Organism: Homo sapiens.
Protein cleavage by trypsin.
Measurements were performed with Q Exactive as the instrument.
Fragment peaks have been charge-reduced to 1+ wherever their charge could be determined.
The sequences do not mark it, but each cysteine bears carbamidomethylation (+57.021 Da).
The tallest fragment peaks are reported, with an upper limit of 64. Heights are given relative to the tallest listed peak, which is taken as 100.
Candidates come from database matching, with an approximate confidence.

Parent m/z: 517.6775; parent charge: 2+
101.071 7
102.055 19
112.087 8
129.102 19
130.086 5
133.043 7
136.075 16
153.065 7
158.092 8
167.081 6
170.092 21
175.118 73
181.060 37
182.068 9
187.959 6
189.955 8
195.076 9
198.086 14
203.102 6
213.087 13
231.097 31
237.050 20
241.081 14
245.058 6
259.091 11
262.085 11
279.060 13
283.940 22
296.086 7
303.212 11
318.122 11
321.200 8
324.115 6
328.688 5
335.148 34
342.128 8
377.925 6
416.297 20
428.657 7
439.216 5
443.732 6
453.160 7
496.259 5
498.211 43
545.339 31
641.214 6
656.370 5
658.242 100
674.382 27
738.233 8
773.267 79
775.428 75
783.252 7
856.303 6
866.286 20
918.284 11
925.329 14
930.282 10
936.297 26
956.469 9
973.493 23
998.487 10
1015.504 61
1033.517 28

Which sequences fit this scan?
NM(+15.99)DCYCR
Estimated probability: 99%

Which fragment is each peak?
112.087: imm. R-17, 133.043: imm. C(cam), 136.075: imm. Y, 158.092: y1-17, 175.118: y1, 198.086: b2-64, 245.058: b2-17, 262.085: b2, 318.122: y2-17, 335.148: y2, 498.211: y3, 641.214: y4-17, 658.242: y4, 773.267: y5, 856.303: y6-64

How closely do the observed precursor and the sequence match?
Against the calculated m/z of 517.6781, the error is -1.1 ppm.

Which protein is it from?
Neutrophil defensin 3 (DEFA3, P59666), residues 63 to 69.

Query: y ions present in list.
y1, y2, y3, y4 and y5.